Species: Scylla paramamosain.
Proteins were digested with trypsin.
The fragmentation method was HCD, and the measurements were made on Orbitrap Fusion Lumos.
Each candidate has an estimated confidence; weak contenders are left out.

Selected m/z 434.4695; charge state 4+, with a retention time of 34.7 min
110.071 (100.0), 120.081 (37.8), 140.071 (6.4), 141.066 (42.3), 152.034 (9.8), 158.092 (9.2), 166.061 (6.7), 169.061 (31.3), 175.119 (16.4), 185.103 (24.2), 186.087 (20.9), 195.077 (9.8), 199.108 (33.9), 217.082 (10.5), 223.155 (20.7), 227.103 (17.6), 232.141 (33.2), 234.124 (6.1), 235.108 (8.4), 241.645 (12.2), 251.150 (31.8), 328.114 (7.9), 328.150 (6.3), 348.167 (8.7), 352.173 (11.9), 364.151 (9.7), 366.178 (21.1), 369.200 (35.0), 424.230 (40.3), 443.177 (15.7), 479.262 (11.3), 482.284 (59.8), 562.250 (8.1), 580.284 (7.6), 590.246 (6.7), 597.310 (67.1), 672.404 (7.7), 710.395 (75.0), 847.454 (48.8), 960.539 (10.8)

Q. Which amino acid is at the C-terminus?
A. Arginine, i.e. R.

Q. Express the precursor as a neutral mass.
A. The m/z less the proton mass (1.00728), all multiplied by 4, is 1733.849 Da.

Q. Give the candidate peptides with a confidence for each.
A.
1. ANPETDFLHLDIHGR - very strong

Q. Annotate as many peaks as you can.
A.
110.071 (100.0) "imm. H", 120.081 (37.8) "imm. F", 140.071 (6.4) "unassigned", 141.066 (42.3) "unassigned", 152.034 (9.8) "unassigned", 158.092 (9.2) "a2", 166.061 (6.7) "unassigned", 169.061 (31.3) "b2-NH3", 175.119 (16.4) "y1", 185.103 (24.2) "y3++", 186.087 (20.9) "b2", 195.077 (9.8) "unassigned", 199.108 (33.9) "PE-CO internal", 217.082 (10.5) "TD internal", 223.155 (20.7) "LH-CO internal", 227.103 (17.6) "PE internal", 232.141 (33.2) "y2", 234.124 (6.1) "unassigned", 235.108 (8.4) "unassigned", 241.645 (12.2) "y4++", 251.150 (31.8) "LH internal", 328.114 (7.9) "unassigned", 328.150 (6.3) "PET internal", 348.167 (8.7) "unassigned", 352.173 (11.9) "y3-NH3", 364.151 (9.7) "TDF internal", 366.178 (21.1) "HLD internal", 369.200 (35.0) "y3", 424.230 (40.3) "y7++", 443.177 (15.7) "PETD internal", 479.262 (11.3) "LHLD internal", 482.284 (59.8) "y4", 562.250 (8.1) "unassigned", 580.284 (7.6) "y5-NH3", 590.246 (6.7) "PETDF internal", 597.310 (67.1) "y5", 672.404 (7.7) "unassigned", 710.395 (75.0) "y6", 847.454 (48.8) "y7", 960.539 (10.8) "y8"

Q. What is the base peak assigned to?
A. m/z 110.071 = imm. H; the immonium ion of histidine.

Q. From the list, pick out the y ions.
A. y1, y2, y3, y4, y5, y6, y7 and y8.

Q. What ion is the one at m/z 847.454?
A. m/z: 847.454 | Ion: y7 | Description: the last 7 residues (HLDIHGR), charge 1+